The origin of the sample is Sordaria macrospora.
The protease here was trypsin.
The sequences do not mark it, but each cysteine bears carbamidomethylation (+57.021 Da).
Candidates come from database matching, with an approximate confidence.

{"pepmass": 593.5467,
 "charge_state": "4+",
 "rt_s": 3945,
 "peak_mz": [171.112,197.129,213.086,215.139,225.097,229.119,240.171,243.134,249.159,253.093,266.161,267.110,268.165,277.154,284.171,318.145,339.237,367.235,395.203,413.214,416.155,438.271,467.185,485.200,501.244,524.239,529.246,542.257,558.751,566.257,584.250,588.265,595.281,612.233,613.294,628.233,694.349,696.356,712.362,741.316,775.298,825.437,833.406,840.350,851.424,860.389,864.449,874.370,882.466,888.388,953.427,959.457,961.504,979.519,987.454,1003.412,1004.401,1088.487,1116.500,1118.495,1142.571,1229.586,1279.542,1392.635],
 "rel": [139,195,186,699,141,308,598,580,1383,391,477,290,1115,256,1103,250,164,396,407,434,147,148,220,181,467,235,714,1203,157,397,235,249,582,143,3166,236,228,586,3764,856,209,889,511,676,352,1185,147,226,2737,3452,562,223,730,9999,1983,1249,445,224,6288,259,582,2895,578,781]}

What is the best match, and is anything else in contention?
LYDHPDFVELYPGIVAEEHK (0.99)

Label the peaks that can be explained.
979.519: y9; 1116.500: b9; 712.362: y6; 888.388: b7; 613.294: y5; 1229.586: b10; 882.466: y8; 987.454: b8; 249.159: a2; 542.257: y4; 860.389: a7; 268.165: int. PGI; 284.171: y2; 825.437: y7; 741.316: b6; 1392.635: b11; 961.504: y9-H2O; 529.246: b4; 215.139: int. EL-CO; 595.281: y5-H2O; 1142.571: y10; 243.134: int. EL; 266.161: y2-H2O; 501.244: a4; 413.214: y3; 395.203: y3-H2O; 367.235: int. PGIV; 253.093: int. DH; 229.119: int. VE; 267.110: int. EH; 277.154: b2; 318.145: int. YPG; 588.265: int. PDFVE; 524.239: y4-H2O; 694.349: y6-H2O; 959.457: a8; 467.185: int. AEEH; 213.086: int. PD; 558.751: b9^2; 438.271: int. PGIVA; 864.449: y8-H2O; 416.155: int. YDH; 225.097: int. DH-CO; 171.112: int. GI

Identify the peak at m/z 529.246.
For m/z 529.246, the assignment is b4: the first 4 residues (LYDH), charge 1+.